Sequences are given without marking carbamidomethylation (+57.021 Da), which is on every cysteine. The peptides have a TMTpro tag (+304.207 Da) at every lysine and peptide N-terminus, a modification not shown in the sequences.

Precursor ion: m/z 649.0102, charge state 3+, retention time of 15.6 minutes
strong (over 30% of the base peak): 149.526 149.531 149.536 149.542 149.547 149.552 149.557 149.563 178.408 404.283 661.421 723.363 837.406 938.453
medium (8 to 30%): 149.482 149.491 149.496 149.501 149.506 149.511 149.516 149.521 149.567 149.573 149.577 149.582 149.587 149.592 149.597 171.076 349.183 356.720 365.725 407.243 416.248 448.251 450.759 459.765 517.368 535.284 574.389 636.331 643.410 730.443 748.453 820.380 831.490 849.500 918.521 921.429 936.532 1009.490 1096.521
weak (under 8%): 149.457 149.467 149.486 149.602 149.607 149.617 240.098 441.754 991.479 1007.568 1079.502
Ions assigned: y3 349.183; b1 404.283; y4 448.251; b2 517.368; y5 535.284; b3 574.389; y6 636.331; b4-H2O 643.410; b4 661.421; y7 723.363; b5-H2O 730.443; b5 748.453; y8-NH3 820.380; b6-H2O 831.490; y8 837.406; b6 849.500; b7-H2O 918.521; y9-NH3 921.429; b7 936.532; y9 938.453; y10-H2O 991.479; b8 1007.568; y10 1009.490; y11-NH3 1079.502; y11 1096.521
What it could be: {"VLGSSTSATNSTSVSSR": "almost certain"}
PTMs: only the fixed ones | Molecular formula: C72[13C]7H138N22[15N]2O32 | Calculated monoisotopic mass: 1944.0085 Da | Backbone bonds with an ion: 14 of 16 | Organism: Homo sapiens | Measured neutral mass: 1944.009 Da

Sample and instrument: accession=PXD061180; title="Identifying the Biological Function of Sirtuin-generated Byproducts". The sample comes from Homo sapiens. Proteolysis was carried out with trypsin. The instrument was Orbitrap Fusion Lumos, and the fragmentation method was HCD.